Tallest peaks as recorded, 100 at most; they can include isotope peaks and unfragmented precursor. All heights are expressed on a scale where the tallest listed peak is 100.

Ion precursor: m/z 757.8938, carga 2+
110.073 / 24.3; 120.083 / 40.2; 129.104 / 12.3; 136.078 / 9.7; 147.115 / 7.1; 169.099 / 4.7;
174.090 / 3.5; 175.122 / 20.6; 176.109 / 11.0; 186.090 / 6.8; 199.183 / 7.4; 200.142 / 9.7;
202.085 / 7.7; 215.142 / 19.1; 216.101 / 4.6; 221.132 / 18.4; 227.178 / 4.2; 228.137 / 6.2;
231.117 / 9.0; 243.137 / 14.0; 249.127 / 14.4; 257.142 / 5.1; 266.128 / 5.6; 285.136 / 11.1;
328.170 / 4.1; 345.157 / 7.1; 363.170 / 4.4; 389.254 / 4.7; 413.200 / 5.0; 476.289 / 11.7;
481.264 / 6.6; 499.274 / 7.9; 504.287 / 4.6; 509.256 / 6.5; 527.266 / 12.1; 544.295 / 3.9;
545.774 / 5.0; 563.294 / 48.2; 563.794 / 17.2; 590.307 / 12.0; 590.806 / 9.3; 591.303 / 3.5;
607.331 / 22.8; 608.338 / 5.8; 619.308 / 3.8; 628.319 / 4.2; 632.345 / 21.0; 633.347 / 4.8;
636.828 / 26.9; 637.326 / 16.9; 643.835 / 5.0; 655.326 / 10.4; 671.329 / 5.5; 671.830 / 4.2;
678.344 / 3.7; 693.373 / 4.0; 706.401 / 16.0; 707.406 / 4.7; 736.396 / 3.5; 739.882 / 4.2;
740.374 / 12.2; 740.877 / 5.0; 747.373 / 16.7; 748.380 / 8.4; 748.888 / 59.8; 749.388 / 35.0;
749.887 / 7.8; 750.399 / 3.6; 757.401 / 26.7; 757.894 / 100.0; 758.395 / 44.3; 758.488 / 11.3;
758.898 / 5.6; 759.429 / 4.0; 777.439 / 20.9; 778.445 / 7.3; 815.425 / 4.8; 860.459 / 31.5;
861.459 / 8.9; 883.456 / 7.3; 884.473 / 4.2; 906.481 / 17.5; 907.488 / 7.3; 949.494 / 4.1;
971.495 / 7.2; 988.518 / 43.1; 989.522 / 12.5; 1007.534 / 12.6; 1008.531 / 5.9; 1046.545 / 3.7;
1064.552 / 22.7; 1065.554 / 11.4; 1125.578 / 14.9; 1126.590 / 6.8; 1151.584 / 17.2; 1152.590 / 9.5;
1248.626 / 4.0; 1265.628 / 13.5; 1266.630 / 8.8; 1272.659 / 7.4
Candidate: EIFHQLDQSLER [firm, 99%]
Mods: none | Calculated monoisotopic mass: 1513.7525 Da | Precursor mass error: +13.6 ppm | Stretches of unproven order: S9-E11
Labelled peaks: {"175.122": "y(1)", "504.287": "y(4)", "632.345": "y(5)", "747.373": "y(6)", "860.459": "y(7)", "988.518": "y(8)", "1125.578": "y(9)", "563.294": "y(9)²⁺", "1272.659": "y(10)", "636.828": "y(10)²⁺", "693.373": "y(11)²⁺", "243.137": "b(2)", "527.266": "b(4)", "655.326": "b(5)", "971.495": "y(8)-NH3", "628.319": "y(10)-NH3²⁺", "509.256": "b(4)-H2O", "215.142": "a(2)", "499.274": "a(4)", "748.888": "parent-H2O²⁺", "757.894": "parent²⁺", "216.101": "internal QS", "257.142": "internal FH-CO", "266.128": "internal HQ", "285.136": "internal FH", "413.200": "internal FHQ", "110.073": "H immonium", "120.083": "F immonium", "563.794": "y(9)²⁺+i", "633.347": "y(5)+i", "637.326": "y(10)²⁺+i", "748.380": "y(6)+i", "749.388": "parent-H2O²⁺+i", "749.887": "parent-H2O²⁺+2i", "758.395": "parent²⁺+i", "758.898": "parent²⁺+2i", "861.459": "y(7)+i", "989.522": "y(8)+i", "1126.590": "y(9)+i"}
Likely co-fragmented peptide: FTNSGTEAVMSTIR/2 at m/z 757.38, with b(2) 249.127, b(3) 363.170, y(3) 389.254, y(4) 476.289, y(5) 607.331, y(6) 706.401, y(7) 777.439, y(8) 906.481, y(9) 1007.534, y(10) 1064.552, y(11) 1151.584, y(12) 1265.628

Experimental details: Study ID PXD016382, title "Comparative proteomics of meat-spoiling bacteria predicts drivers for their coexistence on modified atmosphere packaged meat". Conditions of this sample: material: bacterial cells; medium: meat simulation medium; time: exponential growth phase. Enzyme used for proteolysis: trypsin. Instrument: Q Exactive HF-X, HCD.